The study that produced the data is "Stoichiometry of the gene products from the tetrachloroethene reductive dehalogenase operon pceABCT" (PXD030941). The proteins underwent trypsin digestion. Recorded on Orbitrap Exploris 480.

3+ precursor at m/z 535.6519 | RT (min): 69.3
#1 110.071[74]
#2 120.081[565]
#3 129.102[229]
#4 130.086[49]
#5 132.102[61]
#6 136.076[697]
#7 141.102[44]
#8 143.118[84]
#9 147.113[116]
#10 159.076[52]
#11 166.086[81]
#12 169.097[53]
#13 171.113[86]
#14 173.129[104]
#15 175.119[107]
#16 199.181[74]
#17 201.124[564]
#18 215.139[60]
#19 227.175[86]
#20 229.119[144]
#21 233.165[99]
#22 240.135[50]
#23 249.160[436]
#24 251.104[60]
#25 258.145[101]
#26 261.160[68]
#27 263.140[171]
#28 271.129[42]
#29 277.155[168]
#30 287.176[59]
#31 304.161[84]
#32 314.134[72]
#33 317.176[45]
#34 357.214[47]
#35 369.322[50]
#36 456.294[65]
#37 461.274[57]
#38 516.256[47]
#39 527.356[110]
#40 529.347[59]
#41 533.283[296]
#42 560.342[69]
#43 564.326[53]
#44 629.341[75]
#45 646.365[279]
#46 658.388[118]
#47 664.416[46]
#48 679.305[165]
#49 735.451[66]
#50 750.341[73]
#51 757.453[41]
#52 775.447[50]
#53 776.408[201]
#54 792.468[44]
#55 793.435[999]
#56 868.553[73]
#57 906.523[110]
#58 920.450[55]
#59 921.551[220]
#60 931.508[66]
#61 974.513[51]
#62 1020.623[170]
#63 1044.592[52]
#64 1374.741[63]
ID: DIVSAVVSVAHPIAVK
Match confidence: 0.99
Mods: none
Share of listed intensity explained: 22%
Bond coverage: 8 of 15
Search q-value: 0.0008
Fragment assignments:
* 147.113 = y1
* 527.356 = y5
* 664.416 = y6
* 735.451 = y7
* 921.551 = y9
* 461.274 = y9^2
* 1020.623 = y10
* 560.342 = y11^2
* 229.119 = b2
* 129.102 = y1-H2O
* 130.086 = y1-NH3
* 201.124 = a2
* 110.071 = imm H